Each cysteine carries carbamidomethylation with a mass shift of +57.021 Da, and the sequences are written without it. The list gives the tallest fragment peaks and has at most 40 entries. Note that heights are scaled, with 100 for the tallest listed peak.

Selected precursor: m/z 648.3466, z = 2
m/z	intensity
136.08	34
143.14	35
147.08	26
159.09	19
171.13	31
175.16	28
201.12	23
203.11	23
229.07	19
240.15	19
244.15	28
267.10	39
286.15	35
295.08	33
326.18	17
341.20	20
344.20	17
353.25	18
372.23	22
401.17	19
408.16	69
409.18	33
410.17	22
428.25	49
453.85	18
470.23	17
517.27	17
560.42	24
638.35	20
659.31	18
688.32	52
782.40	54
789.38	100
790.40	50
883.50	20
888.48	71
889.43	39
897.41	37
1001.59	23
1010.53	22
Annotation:
y1	147.08
y2	244.15
y4	428.25
y6	638.35
y8	782.40
y9	897.41
y10	1010.53
b2	171.13
b3	286.15
a2	143.14
Possible peptides:
  GIDLDGSPIPSPK [high]
Mods: none; Chemical formula: C57H94N14O20; Calculated monoisotopic mass: 1294.6769 Da; Precursor error: +1.4 ppm; Share of listed intensity explained: 27%; Cleavages seen: 8 of 12; From protein: DUF4090 domain-containing protein (Tery_4020, Q10XI6); Protein positions: 27-39; Protein's organism: Trichodesmium erythraeum; Order not shown by the fragments: G1-I2, G6-S7, P8-I9, P10-S11

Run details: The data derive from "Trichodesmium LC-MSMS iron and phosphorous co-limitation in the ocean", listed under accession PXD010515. The sample was sourced from Trichodesmium erythraeum IMS101. The sample: strain: IMS101. Protease used: trypsin. Data were collected on Orbitrap Fusion. MS2 resolution: low (0.5 m/z tolerance).